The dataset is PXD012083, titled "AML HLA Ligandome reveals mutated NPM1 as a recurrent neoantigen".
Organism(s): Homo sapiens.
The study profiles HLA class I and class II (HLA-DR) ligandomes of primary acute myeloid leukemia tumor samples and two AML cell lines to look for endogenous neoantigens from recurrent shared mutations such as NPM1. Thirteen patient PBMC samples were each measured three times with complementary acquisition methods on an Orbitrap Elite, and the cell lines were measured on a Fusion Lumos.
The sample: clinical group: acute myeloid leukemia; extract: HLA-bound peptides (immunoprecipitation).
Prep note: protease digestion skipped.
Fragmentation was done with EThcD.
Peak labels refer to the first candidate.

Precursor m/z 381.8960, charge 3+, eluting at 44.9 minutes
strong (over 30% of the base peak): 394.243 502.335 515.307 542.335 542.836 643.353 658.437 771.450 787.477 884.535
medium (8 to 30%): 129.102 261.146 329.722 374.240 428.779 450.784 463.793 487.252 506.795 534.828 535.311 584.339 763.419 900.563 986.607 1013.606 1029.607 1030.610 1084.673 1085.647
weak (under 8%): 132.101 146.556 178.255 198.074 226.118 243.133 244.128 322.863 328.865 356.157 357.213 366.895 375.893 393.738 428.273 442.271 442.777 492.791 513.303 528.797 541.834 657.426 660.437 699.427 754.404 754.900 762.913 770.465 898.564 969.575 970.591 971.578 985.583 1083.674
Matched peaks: [(132.101, "y(1)"), (261.146, "y(2)"), (787.477, "y(6)"), (394.243, "y(6)^2"), (900.563, "y(7)"), (450.784, "y(7)^2"), (487.252, "z(4)"), (643.353, "z(5)"), (771.450, "z(6)"), (884.535, "z(7)"), (442.777, "z(7)^2"), (244.128, "b(2)"), (357.213, "b(3)"), (770.465, "b(6)"), (442.271, "b(7)^2"), (506.795, "b(8)^2"), (374.240, "c(3)"), (502.335, "c(4)"), (658.437, "c(5)"), (329.722, "c(5)^2"), (1029.607, "c(8)"), (515.307, "c(8)^2"), (243.133, "y(2)-H2O"), (226.118, "b(2)-H2O"), (657.426, "c(5)-H"), (375.893, "prec-H2O^3"), (1030.610, "c(8) isotope")]
Shortlist:
#1 DKLKREIEL	very high
Mods: none; Calculated monoisotopic mass: 1142.6659 Da; Error: +0.2 ppm; Intensity explained: 67%; Bond coverage: 7 of 8; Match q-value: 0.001; Protein's organism: Homo sapiens; Residues the ladder does not order: D1-K2